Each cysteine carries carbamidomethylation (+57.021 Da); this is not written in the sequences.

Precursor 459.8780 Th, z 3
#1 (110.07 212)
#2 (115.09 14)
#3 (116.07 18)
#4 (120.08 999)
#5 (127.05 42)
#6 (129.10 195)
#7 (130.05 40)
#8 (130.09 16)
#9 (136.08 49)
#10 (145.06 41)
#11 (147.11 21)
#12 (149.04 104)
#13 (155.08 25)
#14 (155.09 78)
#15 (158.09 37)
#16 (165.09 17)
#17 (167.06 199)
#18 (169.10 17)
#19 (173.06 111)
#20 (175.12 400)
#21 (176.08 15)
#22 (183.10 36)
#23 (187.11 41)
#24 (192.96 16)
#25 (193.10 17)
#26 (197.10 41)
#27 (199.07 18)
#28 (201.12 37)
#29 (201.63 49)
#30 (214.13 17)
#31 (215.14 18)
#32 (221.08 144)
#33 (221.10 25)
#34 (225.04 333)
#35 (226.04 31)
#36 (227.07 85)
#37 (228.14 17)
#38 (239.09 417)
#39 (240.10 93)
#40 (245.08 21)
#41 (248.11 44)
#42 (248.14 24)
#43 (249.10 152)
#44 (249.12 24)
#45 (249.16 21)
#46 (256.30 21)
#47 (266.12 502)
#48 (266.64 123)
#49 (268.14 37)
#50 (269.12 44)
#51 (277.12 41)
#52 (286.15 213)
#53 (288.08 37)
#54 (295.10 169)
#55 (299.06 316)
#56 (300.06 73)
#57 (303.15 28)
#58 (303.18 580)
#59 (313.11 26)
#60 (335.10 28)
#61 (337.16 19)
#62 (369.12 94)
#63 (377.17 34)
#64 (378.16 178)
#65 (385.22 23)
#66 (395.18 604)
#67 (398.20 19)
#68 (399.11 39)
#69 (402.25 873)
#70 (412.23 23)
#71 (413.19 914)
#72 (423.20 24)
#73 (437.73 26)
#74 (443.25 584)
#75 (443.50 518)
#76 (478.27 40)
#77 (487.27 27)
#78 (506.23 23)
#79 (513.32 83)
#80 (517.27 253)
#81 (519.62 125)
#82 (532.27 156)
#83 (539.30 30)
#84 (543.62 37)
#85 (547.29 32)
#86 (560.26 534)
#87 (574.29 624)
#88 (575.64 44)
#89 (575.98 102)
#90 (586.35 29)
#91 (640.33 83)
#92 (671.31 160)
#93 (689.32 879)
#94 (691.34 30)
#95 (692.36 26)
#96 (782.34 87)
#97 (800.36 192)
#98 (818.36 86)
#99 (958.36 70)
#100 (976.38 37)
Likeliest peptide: HQFFEDGDVQR
Confidence: firm
Modified residues: none; Monoisotopic mass: 1376.6109 Da; Share of listed intensity explained: 61%; Bond coverage: 8 of 10; Taxon: Homo sapiens; Precursor neutral mass: 1376.612 Da; Order not fixed by the main ion series: H1-Q2, E5-D6
Labelled peaks:
imm. H: 110.07
imm. F: 120.08
int(DG-CO): 145.06
y_1-NH3: 158.09
int(DG): 173.06
y_1: 175.12
y_3²⁺: 201.63
int(ED-H2O): 227.07
int(VQ): 228.14
int(ED): 245.08
b_2-H2O: 248.11
b_2-NH3: 249.10
int(FE-CO): 249.12
b_2: 266.12
int(FE): 277.12
y_2-NH3: 286.15
int(DGD): 288.08
y_2: 303.18
y_3-NH3: 385.22
b_3-H2O: 395.18
y_3: 402.25
b_3: 413.19
int(QFF): 423.20
y_4: 517.27
a_4: 532.27
b_4: 560.26
y_5: 574.29
precursor²⁺: 689.32
y_7-H2O: 800.36
y_7: 818.36
b_8: 976.38

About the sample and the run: Organism of origin: Homo sapiens. These are HCD spectra.